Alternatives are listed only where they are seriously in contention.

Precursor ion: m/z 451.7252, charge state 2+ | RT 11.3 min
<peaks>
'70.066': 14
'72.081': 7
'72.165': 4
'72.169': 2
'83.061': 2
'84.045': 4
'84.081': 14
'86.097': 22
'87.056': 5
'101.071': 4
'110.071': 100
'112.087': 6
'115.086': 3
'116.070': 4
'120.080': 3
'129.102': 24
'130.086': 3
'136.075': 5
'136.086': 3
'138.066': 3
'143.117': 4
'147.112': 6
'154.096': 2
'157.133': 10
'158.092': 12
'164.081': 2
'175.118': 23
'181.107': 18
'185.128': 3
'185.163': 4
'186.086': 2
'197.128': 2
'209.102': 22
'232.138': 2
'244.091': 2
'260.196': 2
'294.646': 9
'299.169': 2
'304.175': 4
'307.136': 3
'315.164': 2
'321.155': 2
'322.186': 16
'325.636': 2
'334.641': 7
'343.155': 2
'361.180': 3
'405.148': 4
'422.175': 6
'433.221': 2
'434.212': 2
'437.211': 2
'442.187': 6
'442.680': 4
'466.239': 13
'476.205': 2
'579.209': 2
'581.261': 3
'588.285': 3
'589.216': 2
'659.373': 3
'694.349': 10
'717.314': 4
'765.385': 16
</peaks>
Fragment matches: 175.12 y1 +R | 466.24 y3 +QY | 581.26 y4 +D | 694.35 y5 +L | 765.39 y6 +A | 209.10 b2 +HA | 322.19 b3 +L | 437.21 b4 +D | 158.09 y1-NH3 | 321.16 y2-NH3 | 304.18 b3-H2O | 181.11 a2 | 157.13 int. AL-CO | 185.13 int. AL | 244.09 int. DQ | 84.05 imm Q-NH3 | 86.10 imm L/I | 101.07 imm Q | 110.07 imm H | 112.09 imm R-NH3 | 136.08 imm Y
Possible sequences:
1. HALDQYR (0.99)
PTMs: none | Formula: C39H59N13O12 | Mass error: -5.3 ppm | Explained intensity: 62% | From protein: Nitrogen assimilation regulatory protein NtrX (ntrX, A0A0K2G9K9) | Residues: 116-122 | Species: Nitrospira moscoviensis

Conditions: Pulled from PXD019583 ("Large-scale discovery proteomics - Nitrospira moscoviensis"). organism=Nitrospira moscoviensis. The sample: run type: fraction series; strain: M-1; genome: NZ_CP011801.1; material: cells; medium: NOB mineral salts medium with nitrite; setting: membrane bioreactor, steady state; extract: soluble protein fraction, high pH reversed-phase fractionated; fraction: high pH fraction 2. Proteolytic enzyme: trypsin. Source instrument: Q Exactive.